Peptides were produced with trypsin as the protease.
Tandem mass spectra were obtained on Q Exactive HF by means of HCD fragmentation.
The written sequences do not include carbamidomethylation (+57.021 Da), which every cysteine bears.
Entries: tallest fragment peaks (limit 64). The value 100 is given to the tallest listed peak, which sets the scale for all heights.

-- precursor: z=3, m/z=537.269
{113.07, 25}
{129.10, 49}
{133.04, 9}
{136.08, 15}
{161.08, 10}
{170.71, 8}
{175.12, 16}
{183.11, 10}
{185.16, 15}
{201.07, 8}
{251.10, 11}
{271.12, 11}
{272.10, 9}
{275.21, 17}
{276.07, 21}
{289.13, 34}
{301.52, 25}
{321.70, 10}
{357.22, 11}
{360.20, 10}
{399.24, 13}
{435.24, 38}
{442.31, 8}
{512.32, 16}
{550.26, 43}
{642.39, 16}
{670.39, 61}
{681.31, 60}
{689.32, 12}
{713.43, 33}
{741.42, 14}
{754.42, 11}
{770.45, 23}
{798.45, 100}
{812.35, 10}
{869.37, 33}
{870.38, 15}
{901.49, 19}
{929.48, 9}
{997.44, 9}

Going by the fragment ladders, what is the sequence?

The precursor m/z of 537.269 at charge 3+ translates to a neutral mass of 1608.785 Da.

Stepping through the y ions from the C-terminus, beginning from water plus a proton (19.018):
y2 275.21: +256.19 = possibly K + K
y3 435.24: +160.03 = C(+57.02)
y4 550.26: +115.02 = D
y5 681.31: +131.05 = M
y6 812.35: +131.04 = M
y7 869.37: +57.02 = G
y 997.44: +128.07 = tentatively Q, or A + G, order unknown
From the last y ion up to MH+: 612.35 = a stretch that the mass alone does not identify

b ladder, read from the N-terminal end, beginning with a proton (1.007):
b 399.24: +398.23 = a stretch that the mass alone does not identify
b 512.32: +113.08 = L/I
b 670.39: +158.07 = tentatively A + S, or G + T, order unknown
b 741.42: +71.03 = A
b 798.45: +57.03 = G
b 929.48: +131.03 = M

Across the two ladders, b 512.32 to the complement of y 997.44: 101.04 = T
Across the two ladders, b 670.39 to the complement of y 997.44: 57.03 = G

Partial sequence: [398.23]LTGAGMMDC[256.19]. Any L could be I.

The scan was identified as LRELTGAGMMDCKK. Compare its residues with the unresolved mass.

The gap of 398.23 is LRE, calculated 398.228.
The gap of 256.19 is KK, calculated 256.190.
Whole peptide: calculated 1608.779 Da, measured 1608.785.

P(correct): 99%
Fragment annotation: y1-H2O (129.10), Imm-C(cam) (133.04), y2 (275.21), internal-DC (276.07), internal-CK (289.13), b3 (399.24), y3 (435.24), b4 (512.32), y4 (550.26), a6 (642.39), b6 (670.39), y5 (681.31), a7 (713.43), b7 (741.42), a8 (770.45), b8 (798.45), y6 (812.35), y7 (869.37), a9 (901.49), b9 (929.48), y9 (997.44)